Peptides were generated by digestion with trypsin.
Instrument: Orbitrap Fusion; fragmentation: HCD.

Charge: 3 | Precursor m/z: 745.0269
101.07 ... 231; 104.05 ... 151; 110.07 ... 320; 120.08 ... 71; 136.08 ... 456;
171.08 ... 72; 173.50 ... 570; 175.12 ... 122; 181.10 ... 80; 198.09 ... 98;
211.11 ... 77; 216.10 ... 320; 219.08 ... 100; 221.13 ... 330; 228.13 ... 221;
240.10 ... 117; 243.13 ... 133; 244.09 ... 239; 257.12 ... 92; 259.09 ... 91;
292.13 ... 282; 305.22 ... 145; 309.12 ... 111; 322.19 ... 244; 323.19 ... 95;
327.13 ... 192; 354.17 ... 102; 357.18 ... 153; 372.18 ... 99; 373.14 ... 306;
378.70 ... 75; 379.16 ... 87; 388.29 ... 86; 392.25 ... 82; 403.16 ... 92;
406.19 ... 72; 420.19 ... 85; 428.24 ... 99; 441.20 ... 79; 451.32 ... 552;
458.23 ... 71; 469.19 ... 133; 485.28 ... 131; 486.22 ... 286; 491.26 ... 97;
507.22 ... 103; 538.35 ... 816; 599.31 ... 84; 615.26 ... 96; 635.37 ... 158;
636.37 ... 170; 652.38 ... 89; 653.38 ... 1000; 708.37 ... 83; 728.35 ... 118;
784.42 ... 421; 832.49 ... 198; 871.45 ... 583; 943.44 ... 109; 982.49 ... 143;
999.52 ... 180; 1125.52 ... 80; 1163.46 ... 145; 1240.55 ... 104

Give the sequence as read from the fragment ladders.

The neutral mass of the precursor (m/z 745.0269, 3+) is 2232.059 Da.

y ladder from the C-terminus, baseline water + proton = 19.018:
y1 451.32: +432.30 = K(+304.21)
y2 538.35: +87.03 = S
y3 653.38: +115.03 = D
y4 784.42: +131.04 = M
y5 871.45: +87.03 = S
y6 999.52: +128.07 = Q
Remainder from the last y ion to MH+: 1233.55 = unidentified residues

b ladder, starting at 1.007 for a proton, read from the N-terminus:
b2 228.13: +227.12 = tentatively A + R, or L/I + N, or Q + V, order unknown
b3 357.18: +129.05 = E
b4 486.22: +129.04 = E
b5 599.31: +113.09 = L/I
b6 728.35: +129.04 = E
b8 943.44: +215.09 = tentatively N + T, or Q + S, order unknown

The complement of y 999.52 lies 291.11 from b 943.44: tentatively Q + Y, order unknown

The steps fix (227.12 Da)EELE(215.09 Da)(291.11 Da)QSMDSK[+304.2071], where a mass stands for residues that they leave open. Each L may be isoleucine.

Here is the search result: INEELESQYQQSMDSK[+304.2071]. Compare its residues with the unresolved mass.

227.12: IN, 227.127 by calculation
215.09: SQ, 215.091 by calculation
291.11: YQ, 291.122 by calculation
Peptide mass: 2232.054 Da (calculated).

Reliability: 0.99
Marked peaks:
451.32,y1
538.35,y2
653.38,y3
784.42,y4
871.45,y5
999.52,y6
228.13,b2
357.18,b3
486.22,b4
599.31,b5
728.35,b6
943.44,b8
635.37,y3-H2O
982.49,y6-NH3
491.26,y6-H2O^2
211.11,b2-NH3
469.19,b4-NH3
458.23,a4
198.09,internal SQ-H2O
216.10,internal SQ
219.08,internal SM
243.13,internal EL
244.09,internal NE
257.12,internal QQ
259.09,internal EE
292.13,internal QY
354.17,internal EEL-H2O
372.18,internal EEL
373.14,internal NEE
379.16,internal SQY
420.19,internal QYQ
507.22,internal SQYQ
101.07,imm(Q)
104.05,imm(M)
136.08,imm(Y)
305.22,cleaved tag